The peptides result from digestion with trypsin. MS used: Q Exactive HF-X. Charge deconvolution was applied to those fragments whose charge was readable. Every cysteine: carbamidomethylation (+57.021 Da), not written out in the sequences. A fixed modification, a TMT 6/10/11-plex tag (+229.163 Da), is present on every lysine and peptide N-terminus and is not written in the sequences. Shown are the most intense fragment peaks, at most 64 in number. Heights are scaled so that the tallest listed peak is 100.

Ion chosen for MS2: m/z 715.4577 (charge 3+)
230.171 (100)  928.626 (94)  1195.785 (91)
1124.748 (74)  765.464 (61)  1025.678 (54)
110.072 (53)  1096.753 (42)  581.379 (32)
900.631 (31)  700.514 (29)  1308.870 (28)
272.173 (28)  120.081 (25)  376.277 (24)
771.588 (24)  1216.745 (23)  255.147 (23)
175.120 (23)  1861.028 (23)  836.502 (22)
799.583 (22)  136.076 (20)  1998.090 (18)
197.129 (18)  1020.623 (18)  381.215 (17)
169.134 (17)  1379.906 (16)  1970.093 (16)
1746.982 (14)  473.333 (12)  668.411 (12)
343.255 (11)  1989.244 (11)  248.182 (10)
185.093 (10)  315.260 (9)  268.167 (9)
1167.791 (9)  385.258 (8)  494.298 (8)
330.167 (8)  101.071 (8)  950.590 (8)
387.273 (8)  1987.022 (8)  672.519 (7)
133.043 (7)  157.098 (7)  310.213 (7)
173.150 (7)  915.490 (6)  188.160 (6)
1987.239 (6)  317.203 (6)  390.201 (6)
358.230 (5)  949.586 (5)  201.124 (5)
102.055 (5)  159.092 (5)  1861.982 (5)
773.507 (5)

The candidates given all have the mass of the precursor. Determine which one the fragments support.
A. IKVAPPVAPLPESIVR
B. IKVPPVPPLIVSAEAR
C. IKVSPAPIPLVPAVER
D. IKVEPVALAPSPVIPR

The answer is D.

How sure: 99%
Peak identities: E immonium 102.06, PS-28 internal 157.10, PV-28 internal 169.13, y1 175.12, PS internal 185.09, PV internal 197.13, cleaved tag 230.17, y2-17 255.15, PVA internal 268.17, y2 272.17, PVI internal 310.21, a1 315.26, b1 343.26, PSPV internal 381.22, y3 385.26, PSPVI internal 494.30, y5 581.38, y6 668.41, a2 672.52, b2 700.51, y7 765.46, a3 771.59, b3 799.58, y8 836.50, a4 900.63, b4 928.63, y9 949.59, y10 1020.62, b5 1025.68, a6 1096.75, b6 1124.75, a7 1167.79, b7 1195.79, y12 1216.75, b8 1308.87, b9 1379.91